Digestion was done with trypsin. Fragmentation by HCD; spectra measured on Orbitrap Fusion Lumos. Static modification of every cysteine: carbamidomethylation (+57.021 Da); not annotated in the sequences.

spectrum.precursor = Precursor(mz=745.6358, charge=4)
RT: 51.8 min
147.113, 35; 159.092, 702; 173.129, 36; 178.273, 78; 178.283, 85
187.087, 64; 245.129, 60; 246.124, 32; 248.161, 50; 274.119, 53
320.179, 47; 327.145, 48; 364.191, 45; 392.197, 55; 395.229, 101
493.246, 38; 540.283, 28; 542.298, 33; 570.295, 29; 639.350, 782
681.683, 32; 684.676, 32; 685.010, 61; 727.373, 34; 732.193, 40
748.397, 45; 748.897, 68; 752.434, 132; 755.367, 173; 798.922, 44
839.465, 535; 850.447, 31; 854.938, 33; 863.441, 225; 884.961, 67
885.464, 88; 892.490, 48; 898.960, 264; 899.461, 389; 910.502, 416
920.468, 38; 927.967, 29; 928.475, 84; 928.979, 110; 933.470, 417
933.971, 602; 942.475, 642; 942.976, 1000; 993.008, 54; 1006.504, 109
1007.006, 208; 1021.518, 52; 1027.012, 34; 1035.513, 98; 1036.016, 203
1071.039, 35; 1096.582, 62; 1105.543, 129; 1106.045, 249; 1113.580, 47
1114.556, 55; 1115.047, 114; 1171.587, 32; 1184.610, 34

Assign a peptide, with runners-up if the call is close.
DSREGPLPTVSRVTTEASWASLPFFTK (99%)

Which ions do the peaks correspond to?
147.113 = y1; 159.092 = imm. W; 245.129 = int PF; 246.124 = int SW-CO; 248.161 = y2; 274.119 = int SW; 320.179 = y5^2; 392.197 = int PFF; 395.229 = y3; 493.246 = int PFFT; 540.283 = y9-NH3^2; 542.298 = y4; 639.350 = y5; 727.373 = a7; 748.397 = b14^2; 748.897 = b14^2 13C; 752.434 = y6; 755.367 = b7; 798.922 = b15^2; 839.465 = y7; 863.441 = b16^2; 892.490 = y8-H2O; 898.960 = b17^2; 899.461 = b17^2 13C; 910.502 = y8; 933.470 = b18-H2O^2; 933.971 = b18-NH3^2; 942.475 = b18^2; 942.976 = b18^2 13C; 1027.012 = b19-NH3^2; 1035.513 = b19^2; 1036.016 = b19^2 13C; 1071.039 = b20^2; 1096.582 = y9; 1105.543 = b21-H2O^2; 1106.045 = b21-NH3^2; 1114.556 = b21^2

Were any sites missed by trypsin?
Total missed: 2 (after R3 and R12).